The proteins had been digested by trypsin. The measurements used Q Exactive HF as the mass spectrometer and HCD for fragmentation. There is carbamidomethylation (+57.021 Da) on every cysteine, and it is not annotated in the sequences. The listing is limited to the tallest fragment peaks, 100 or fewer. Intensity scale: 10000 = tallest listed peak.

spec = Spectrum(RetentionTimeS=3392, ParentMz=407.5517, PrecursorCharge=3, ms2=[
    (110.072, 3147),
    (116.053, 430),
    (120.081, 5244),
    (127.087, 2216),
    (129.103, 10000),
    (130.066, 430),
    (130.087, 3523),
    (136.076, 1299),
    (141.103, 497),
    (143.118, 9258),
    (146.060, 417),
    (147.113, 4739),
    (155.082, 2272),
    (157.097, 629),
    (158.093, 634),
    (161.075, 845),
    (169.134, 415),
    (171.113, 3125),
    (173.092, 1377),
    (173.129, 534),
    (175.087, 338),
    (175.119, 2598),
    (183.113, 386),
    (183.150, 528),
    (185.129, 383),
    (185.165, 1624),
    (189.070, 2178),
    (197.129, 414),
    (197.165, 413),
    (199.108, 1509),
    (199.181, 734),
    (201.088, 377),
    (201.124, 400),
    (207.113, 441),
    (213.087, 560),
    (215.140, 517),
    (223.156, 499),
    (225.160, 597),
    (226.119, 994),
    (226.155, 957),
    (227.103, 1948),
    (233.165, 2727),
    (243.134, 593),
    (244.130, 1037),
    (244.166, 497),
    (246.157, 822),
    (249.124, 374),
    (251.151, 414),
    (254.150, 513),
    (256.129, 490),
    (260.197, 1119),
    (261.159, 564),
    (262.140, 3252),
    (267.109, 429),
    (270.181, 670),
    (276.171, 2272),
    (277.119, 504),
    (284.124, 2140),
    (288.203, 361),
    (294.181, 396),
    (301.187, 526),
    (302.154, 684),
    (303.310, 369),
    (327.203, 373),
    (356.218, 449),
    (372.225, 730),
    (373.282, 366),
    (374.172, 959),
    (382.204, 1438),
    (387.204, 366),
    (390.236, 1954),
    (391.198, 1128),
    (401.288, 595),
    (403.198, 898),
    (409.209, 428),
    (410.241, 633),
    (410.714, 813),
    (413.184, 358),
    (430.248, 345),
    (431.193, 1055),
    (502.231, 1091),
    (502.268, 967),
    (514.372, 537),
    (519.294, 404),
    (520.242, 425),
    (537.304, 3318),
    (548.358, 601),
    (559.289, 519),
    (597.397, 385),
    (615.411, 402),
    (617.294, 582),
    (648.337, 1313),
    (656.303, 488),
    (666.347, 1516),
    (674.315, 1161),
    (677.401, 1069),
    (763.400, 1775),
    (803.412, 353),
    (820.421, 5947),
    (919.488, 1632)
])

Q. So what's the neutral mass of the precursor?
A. With 1.00728 as the proton mass, (m/z − 1.00728) × 3 = 1219.633 Da.

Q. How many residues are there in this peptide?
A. Residues: 11.

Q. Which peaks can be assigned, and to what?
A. 147.113 y1 | 262.140 y2 | 390.236 y3 | 537.304 y4 | 666.347 y5 | 763.400 y6 | 382.204 y6^2 | 820.421 y7 | 410.714 y7^2 | 919.488 y8 | 189.070 b2 | 302.154 b3 | 129.103 y1-H2O | 130.087 y1-NH3 | 244.130 y2-H2O | 372.225 y3-H2O | 519.294 y4-H2O | 648.337 y5-H2O | 161.075 a2 | 254.150 VGP internal | 270.181 GIV internal | 284.124 GPE internal | 327.203 GIVG internal | 374.172 PEF internal | 391.198 FKD internal | 431.193 GPEF internal | 502.268 PEFK internal | 520.242 EFKD internal | 617.294 PEFKD internal | 120.081 immonium F

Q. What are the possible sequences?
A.
#1 MGIVGPEFKDK: 0.99

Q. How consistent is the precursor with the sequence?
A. The expected m/z is 407.5496, making the error +5.1 ppm.

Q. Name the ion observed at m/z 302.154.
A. m/z 302.154 is identified as b3, representing the first 3 residues (MGI), charge 1+.

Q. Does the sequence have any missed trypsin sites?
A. The missed-cleavage count is 1, with no cut after K9.